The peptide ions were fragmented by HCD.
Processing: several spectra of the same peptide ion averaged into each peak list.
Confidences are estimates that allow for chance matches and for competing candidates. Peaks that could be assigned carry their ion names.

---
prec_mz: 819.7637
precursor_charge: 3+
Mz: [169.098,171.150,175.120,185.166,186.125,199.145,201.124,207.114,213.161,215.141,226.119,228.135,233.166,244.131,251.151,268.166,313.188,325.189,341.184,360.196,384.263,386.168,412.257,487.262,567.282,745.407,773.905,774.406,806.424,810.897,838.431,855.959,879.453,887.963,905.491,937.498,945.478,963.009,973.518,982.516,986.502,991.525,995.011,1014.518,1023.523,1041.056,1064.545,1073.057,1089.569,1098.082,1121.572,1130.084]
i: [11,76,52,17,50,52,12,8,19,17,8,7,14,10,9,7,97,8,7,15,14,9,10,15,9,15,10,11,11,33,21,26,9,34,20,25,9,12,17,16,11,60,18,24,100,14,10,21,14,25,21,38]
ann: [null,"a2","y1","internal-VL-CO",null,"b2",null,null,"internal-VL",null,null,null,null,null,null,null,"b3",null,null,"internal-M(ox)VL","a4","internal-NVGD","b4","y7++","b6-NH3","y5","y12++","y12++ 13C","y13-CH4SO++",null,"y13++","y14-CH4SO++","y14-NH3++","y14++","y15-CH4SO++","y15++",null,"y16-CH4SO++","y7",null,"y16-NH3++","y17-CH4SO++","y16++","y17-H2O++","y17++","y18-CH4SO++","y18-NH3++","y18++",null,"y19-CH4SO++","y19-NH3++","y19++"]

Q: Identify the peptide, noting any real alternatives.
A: {"VVNVGDVVEVM(ox)VLDIDEERRR": 0.99}